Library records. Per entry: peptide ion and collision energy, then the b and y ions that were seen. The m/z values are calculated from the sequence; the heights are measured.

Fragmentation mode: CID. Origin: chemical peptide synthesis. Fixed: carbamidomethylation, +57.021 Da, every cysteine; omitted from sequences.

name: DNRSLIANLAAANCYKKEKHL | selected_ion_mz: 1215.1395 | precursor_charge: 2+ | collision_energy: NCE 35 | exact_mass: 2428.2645
386.178:1 [b3+] | 397.256:1 [y3+] | 473.210:1 [b4+] | 526.298:1 [y4+] | 570.312:1 [b11++] | 586.294:1 [b5+] | 654.393:4 [y5+] | 681.353:1 [y11++] | 699.378:3 [b6+] | 716.872:1 [y12++]
742.867:1 [b14++] | 770.416:3 [b7+] | 773.414:1 [y13++] | 782.488:2 [y6+] | 824.399:1 [b15++] | 830.435:1 [y14++] | 884.458:3 [b8+] | 888.446:1 [b16++] | 922.496:1 [y16++] | 945.552:2 [y7+]
952.494:5 [b17++] | 997.543:6 [b9+] | 1017.015:8 [b18++] | 1022.554:2 [y18++] | 1068.580:7 [b10+] | 1081.063:34 [b19++] | 1100.605:5 [y19++] | 1105.582:2 [y8+] | 1139.617:9 [b11+] | 1149.592:23 [b20++]
1157.626:100 [y20++] | 1219.625:1 [y9+] | 1290.662:3 [y10+] | 1324.697:4 [b13+] | 1361.699:4 [y11+] | 1432.737:4 [y12+] | 1484.727:2 [b14+] | 1545.821:2 [y13+] | 1647.791:3 [b15+] | 1659.864:2 [y14+]
1730.901:3 [y15+] | 1775.886:9 [b16+] | 1843.985:1 [y16+] | 1903.981:4 [b17+] | 1957.069:1 [y17+]
//

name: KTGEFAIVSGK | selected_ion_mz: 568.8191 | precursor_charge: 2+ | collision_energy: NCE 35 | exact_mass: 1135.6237
204.134:6 [y2+] | 230.150:5 [b2+] | 252.163:1 [y5++] | 287.171:2 [b3+] | 287.682:2 [y6++] | 291.166:19 [y3+] | 361.216:1 [y7++] | 374.205:1 [b7++] | 390.235:18 [y4+] | 416.214:4 [b4+]
454.248:2 [y9++] | 467.256:1 [b9++] | 495.766:1 [b10++] | 503.319:7 [y5+] | 504.772:1 [y10++] | 563.282:4 [b5+] | 574.356:4 [y6+] | 634.320:6 [b6+] | 721.424:22 [y7+] | 747.404:13 [b7+]
846.472:22 [b8+] | 850.467:6 [y8+] | 907.488:52 [y9+] | 933.504:10 [b9+] | 990.525:21 [b10+] | 1008.536:100 [y10+]
//

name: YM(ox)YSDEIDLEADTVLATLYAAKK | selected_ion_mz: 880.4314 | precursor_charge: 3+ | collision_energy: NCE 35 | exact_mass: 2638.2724
275.208:1 [y2+] | 311.106:5 [b2+] | 346.245:1 [y3+] | 347.218:1 [y6++] | 417.282:1 [y4+] | 433.261:1 [y8++] | 474.169:3 [b3+] | 489.803:1 [y9++] | 539.337:1 [y10++] | 561.201:2 [b4+]
580.345:2 [y5+] | 647.374:1 [y12++] | 676.228:3 [b5+] | 693.429:4 [y6+] | 747.414:5 [y14++] | 794.477:6 [y7+] | 803.956:4 [y15++] | 805.271:10 [b6+] | 865.514:10 [y8+] | 918.012:14 [y17++]
918.355:14 [b7+] | 978.598:4 [y9+] | 982.533:8 [y18++] | 1033.382:2 [b8+] | 1040.046:14 [y19++] | 1077.667:2 [y10+] | 1083.562:28 [y20++] | 1146.466:2 [b9+] | 1165.094:100 [y21++] | 1178.714:2 [y11+]
1247.091:1 [b22++] | 1275.509:1 [b10+] | 1293.741:1 [y12+] | 1346.546:1 [b11+] | 1364.778:1 [y13+] | 1461.573:1 [b12+] | 1493.821:1 [y14+] | 1606.905:1 [y15+] | 1661.689:1 [b14+] | 1835.016:1 [y17+]
//

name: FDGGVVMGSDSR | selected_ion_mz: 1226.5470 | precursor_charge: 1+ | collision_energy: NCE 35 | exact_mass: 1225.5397
377.146:1 [b4+] | 377.178:1 [y3+] | 464.210:1 [y4+] | 476.214:1 [b5+] | 521.231:1 [y5+] | 575.282:1 [b6+] | 652.272:1 [y6+] | 706.323:1 [b7+] | 751.340:1 [y7+] | 763.344:1 [b8+]
850.376:1 [b9+] | 850.409:1 [y8+] | 907.430:1 [y9+] | 964.452:100 [y10+] | 965.403:5 [b10+] | 1052.435:1 [b11+] | 1079.479:1 [y11+]
//

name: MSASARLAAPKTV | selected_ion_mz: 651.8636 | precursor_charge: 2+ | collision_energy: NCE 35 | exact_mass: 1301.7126
219.080:2 [b2+] | 219.134:2 [y2+] | 290.117:1 [b3+] | 347.229:3 [y3+] | 350.224:1 [y7++] | 377.149:1 [b4+] | 394.708:1 [b8++] | 428.274:1 [y8++] | 430.226:1 [b9++] | 444.282:23 [y4+]
448.186:1 [b5+] | 463.793:1 [y9++] | 478.753:3 [b10++] | 507.309:1 [y10++] | 515.319:9 [y5+] | 542.800:10 [b11++] | 542.827:10 [y11++] | 586.343:5 [y12++] | 586.356:5 [y6+] | 593.324:74 [b12++]
604.287:4 [b6+] | 699.440:1 [y7+] | 717.371:4 [b7+] | 788.408:27 [b8+] | 855.541:1 [y8+] | 859.445:100 [b9+] | 926.578:1 [y9+] | 956.498:2 [b10+] | 1013.610:2 [y10+] | 1084.593:20 [b11+]
1084.647:20 [y11+] | 1171.679:1 [y12+]
//

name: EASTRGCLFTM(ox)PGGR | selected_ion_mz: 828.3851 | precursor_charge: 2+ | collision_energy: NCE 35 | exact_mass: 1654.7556
232.140:1 [y2+] | 288.119:1 [b3+] | 289.162:2 [y3+] | 381.664:1 [b7++] | 386.215:14 [y4+] | 389.167:3 [b4+] | 391.187:2 [y7++] | 438.206:1 [b8++] | 533.250:6 [y5+] | 545.268:10 [b5+]
556.255:3 [y10++] | 562.264:4 [b10++] | 602.289:6 [b6+] | 634.298:10 [y6+] | 634.305:10 [y11++] | 635.781:8 [b11++] | 684.308:8 [b12++] | 728.345:13 [y13++] | 741.329:14 [b14++] | 762.320:13 [b7+]
763.864:100 [y14++] | 781.366:14 [y7+] | 875.404:7 [b8+] | 894.450:8 [y8+] | 1022.472:11 [b9+] | 1054.481:5 [y9+] | 1111.502:15 [y10+] | 1123.520:13 [b10+] | 1267.603:5 [y11+] | 1270.555:16 [b11+]
1367.608:1 [b12+] | 1368.651:1 [y12+] | 1424.630:1 [b13+] | 1455.683:1 [y13+] | 1481.651:6 [b14+] | 1526.720:2 [y14+]
//

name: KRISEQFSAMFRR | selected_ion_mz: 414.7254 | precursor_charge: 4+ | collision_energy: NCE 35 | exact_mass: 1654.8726
133.434:1 [b3+++] | 143.105:1 [b2++] | 160.101:1 [y3+++] | 162.445:1 [b4+++] | 166.114:1 [y2++] | 175.119:5 [y1+] | 203.781:1 [y4+++] | 205.459:1 [b5+++] | 227.460:1 [y5+++] | 239.648:1 [y3++]
243.163:2 [b4++] | 248.145:1 [b6+++] | 256.471:1 [y6+++] | 285.203:4 [b2+] | 297.168:1 [b7+++] | 305.494:6 [y7+++] | 307.685:8 [b5++] | 326.179:1 [b8+++] | 331.220:2 [y2+] | 340.687:9 [y5++]
348.180:3 [y8+++] | 349.858:3 [b9+++] | 371.714:9 [b6++] | 384.203:50 [y6++] | 391.194:3 [y9+++] | 393.538:4 [b10+++] | 398.287:3 [b3+] | 420.205:1 [y10+++] | 442.561:5 [b11+++] | 445.248:2 [b7++]
457.737:100 [y7++] | 457.899:100 [y11+++] | 478.288:2 [y3+] | 485.319:2 [b4+] | 494.594:7 [b12+++] | 509.933:18 [y12+++] | 521.766:35 [y8++] | 524.283:4 [b9++] | 586.287:6 [y9++] | 589.803:1 [b10++]
609.329:1 [y4+] | 614.362:5 [b5+] | 629.803:2 [y10++] | 663.337:1 [b11++] | 680.366:1 [y5+] | 686.346:1 [y11++] | 741.388:1 [b12++] | 742.421:1 [b6+] | 767.398:1 [y6+] | 889.489:1 [b7+]
//

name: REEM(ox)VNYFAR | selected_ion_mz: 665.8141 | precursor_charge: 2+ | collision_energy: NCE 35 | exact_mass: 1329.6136
246.156:5 [y2+] | 286.151:16 [b2+] | 331.152:4 [b5++] | 385.203:1 [y6++] | 388.174:4 [b6++] | 393.224:11 [y3+] | 415.194:87 [b3+] | 469.705:25 [b7++] | 543.240:45 [b8++] | 556.288:24 [y4+]
562.229:17 [b4+] | 578.758:7 [b9++] | 587.763:23 [y9++] | 661.297:1 [b5+] | 670.331:13 [y5+] | 769.399:19 [y6+] | 775.340:22 [b6+] | 916.435:83 [y7+] | 938.404:44 [b7+] | 1045.477:13 [y8+]
1085.472:35 [b8+] | 1156.509:100 [b9+] | 1174.520:45 [y9+]
//